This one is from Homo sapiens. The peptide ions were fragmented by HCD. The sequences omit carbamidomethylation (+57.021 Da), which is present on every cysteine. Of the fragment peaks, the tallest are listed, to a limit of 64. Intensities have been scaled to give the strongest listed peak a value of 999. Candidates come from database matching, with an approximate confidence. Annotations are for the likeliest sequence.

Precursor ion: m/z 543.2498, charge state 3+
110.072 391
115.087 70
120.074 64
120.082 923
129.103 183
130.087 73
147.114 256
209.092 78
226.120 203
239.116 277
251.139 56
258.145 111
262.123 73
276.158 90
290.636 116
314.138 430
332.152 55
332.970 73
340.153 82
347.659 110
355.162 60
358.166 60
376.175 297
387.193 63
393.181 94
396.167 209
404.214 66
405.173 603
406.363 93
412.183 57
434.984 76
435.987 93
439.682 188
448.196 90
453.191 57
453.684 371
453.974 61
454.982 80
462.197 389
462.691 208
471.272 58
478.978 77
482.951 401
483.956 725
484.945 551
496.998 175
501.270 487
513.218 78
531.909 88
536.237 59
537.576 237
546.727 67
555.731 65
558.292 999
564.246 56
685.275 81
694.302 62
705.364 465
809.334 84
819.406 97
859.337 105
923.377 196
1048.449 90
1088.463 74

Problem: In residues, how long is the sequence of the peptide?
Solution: Residues: 14.

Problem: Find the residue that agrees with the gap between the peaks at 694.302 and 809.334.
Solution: Gap 115.032: aspartate (D), residue mass 115.027.

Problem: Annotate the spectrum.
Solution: 110.07 imm(H), 120.08 imm(F), 129.10 y1-H2O, 130.09 y1-NH3, 147.11 y1, 226.12 internal PQ, 239.12 b2, 251.14 y4 2+, 258.15 y2-H2O, 262.12 b4 2+, 276.16 y2, 290.64 b5 2+, 347.66 b6 2+, 355.16 internal PQE, 358.17 b3-H2O, 376.18 b3, 387.19 y3-NH3, 396.17 b7-H2O 2+, 404.21 y3, 405.17 b7 2+, 412.18 internal GPQE, 453.19 b8-H2O 2+, 453.68 b8-NH3 2+, 462.20 b8 2+, 501.27 y4, 537.58 p-NH3 3+, 555.73 b10-NH3 2+, 558.29 y5, 564.25 b10 2+, 694.30 b6, 705.36 y6, 809.33 b7, 819.41 y7, 923.38 b8, 1088.46 y10-NH3

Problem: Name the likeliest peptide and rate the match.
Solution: HTHFGNDNFGPQEK
How sure: 0.99

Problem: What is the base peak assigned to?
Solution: The peak at m/z 558.292 comes from y5, that is, the last 5 residues (GPQEK), charge 1+.

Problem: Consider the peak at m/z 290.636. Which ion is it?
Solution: The annotation at m/z 290.636 is b5 2+, which stands for the first 5 residues (HTHFG), charge 2+.

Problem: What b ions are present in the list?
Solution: b2, b3, b4, b5, b6, b7, b8 and b10.